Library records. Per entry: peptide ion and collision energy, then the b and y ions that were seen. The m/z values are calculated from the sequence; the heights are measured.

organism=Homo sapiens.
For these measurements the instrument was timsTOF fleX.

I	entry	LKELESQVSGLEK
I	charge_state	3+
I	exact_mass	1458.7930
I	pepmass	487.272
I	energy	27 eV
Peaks
700.388 999 (b6)
828.446 699 (b7)
847.452 440 (y8)
927.515 440 (b8)
976.495 839 (y9)

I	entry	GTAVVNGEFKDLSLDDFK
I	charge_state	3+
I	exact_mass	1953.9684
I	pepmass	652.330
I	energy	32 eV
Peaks
831.404 999 (b16++)
863.438 178 (y15++)
875.426 500 (b9)
898.957 999 (y16++)
952.462 232 (y8)
1003.521 518 (b10)
1080.557 464 (y9)

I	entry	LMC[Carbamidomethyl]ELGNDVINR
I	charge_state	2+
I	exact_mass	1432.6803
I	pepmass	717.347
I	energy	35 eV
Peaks
534.205 809 (b4)
704.311 999 (b6)
900.490 159 (y8)
1029.532 840 (y9)
1032.449 317 (b9)
1189.563 460 (y10)

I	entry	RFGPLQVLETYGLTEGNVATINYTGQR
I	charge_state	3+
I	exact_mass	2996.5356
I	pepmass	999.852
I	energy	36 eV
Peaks
738.353 396 (y6)
851.437 448 (y7)
938.484 827 (b17++)
952.485 413 (y8)
988.018 861 (b18++)
1023.522 999 (y9)
1023.536 482 (b19++)
1040.589 620 (b9)
1122.590 792 (y10)
1130.602 913 (b21++)
1236.633 500 (y11)

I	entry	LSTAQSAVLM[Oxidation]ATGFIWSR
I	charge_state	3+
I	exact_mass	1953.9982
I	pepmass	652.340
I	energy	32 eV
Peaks
708.383 362 (y5)
866.452 224 (y7)
921.464 396 (y17++)
937.489 431 (y8)
1018.524 999 (b10)
1084.524 482 (y9)

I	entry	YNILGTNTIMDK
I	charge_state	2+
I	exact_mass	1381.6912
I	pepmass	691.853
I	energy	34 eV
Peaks
822.403 82 (y7)
879.424 41 (y8)
992.508 999 (y9)
1105.592 316 (y10)
1219.635 127 (y11)

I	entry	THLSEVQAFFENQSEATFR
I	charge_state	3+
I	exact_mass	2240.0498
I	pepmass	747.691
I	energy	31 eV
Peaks
838.405 476 (y7)
866.437 187 (b8)
909.918 598 (b16++)
952.448 420 (y8)
960.442 467 (b17++)
1001.979 327 (y17++)
1013.505 999 (b9)
1081.491 215 (y9)
1160.573 290 (b10)
1228.559 205 (y10)

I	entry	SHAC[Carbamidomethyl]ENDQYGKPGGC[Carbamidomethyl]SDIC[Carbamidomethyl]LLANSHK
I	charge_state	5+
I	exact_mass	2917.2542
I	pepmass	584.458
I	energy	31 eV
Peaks
471.672 609 (b8++)
585.209 589 (b5)
751.310 100 (b14++)
814.278 320 (b7)
814.880 699 (y15++)
831.325 100 (b15++)
907.438 669 (y17++)
932.355 110 (b17++)
942.337 450 (b8)
942.483 999 (y8)
988.897 230 (b18++)
988.969 460 (y18++)

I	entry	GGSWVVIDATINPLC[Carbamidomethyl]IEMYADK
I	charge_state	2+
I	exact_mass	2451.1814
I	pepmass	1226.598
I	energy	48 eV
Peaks
586.298 500 (b6)
869.407 362 (y7)
885.446 758 (b9)
986.494 396 (b10)
1029.438 224 (y8)
1099.578 999 (b11)
1213.621 930 (b12)
1239.575 431 (y10)

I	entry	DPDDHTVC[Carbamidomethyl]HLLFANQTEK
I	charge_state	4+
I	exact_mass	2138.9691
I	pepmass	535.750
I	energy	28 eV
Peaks
341.127 842 (b6++)
539.206 185 (b9++)
580.200 357 (b5)
780.316 528 (b7)
818.365 514 (b14++)
837.410 614 (y7)
940.346 485 (b8)
950.494 999 (y8)
1063.578 157 (y9)
1077.405 171 (b9)